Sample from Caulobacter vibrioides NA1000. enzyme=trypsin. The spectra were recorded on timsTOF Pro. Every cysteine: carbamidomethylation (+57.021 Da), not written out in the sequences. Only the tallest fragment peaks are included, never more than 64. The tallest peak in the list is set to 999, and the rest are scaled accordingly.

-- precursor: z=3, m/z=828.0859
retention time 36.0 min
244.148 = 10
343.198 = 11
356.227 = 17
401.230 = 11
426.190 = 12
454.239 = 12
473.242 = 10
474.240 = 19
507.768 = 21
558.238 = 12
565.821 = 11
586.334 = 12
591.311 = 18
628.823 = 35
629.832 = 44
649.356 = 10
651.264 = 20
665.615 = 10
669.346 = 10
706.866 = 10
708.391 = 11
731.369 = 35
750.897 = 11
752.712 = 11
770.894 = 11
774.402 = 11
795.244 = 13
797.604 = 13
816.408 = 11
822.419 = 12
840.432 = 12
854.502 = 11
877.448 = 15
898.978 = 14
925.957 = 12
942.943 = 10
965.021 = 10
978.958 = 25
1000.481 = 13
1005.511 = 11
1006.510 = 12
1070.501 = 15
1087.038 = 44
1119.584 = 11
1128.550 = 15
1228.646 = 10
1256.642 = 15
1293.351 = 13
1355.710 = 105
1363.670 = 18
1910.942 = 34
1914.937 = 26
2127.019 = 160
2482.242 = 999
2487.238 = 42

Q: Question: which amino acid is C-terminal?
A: Lysine, K.

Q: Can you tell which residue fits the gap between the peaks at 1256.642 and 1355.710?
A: Peak-to-peak difference 99.068; matches valine (V), residue mass 99.068.

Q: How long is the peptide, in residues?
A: Residues: 24.

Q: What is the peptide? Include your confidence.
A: IGGKPDYGFALHVGSGPAGEVYYK (confidence 0.99)

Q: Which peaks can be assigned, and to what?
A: 356.227 b4 | 473.242 y3 | 628.823 b12++ | 669.346 b13-H2O++ | 706.866 b14++ | 731.369 b7 | 774.402 y15++ | 822.419 precursor-NH3+++ | 1005.511 b21++ | 1006.510 b10 | 1070.501 y10 | 1087.038 b22++ | 1119.584 b11 | 1228.646 a12 | 1256.642 b12 | 1355.710 b13 | 1363.670 y13 | 1910.942 b20 | 1914.937 y18 | 2127.019 y20 | 2482.242 precursor

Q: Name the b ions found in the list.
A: b4, b7, b10, b11, b12, b13, b14, b20, b21 and b22.

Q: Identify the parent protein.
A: N-acyl-L-amino acid amidohydrolase (CCNA_02900, A0A0H3CBR1), residues 190 to 213.

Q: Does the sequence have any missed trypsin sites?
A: None were missed.

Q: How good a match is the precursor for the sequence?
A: Against the calculated m/z of 828.0849, the error is +1.2 ppm.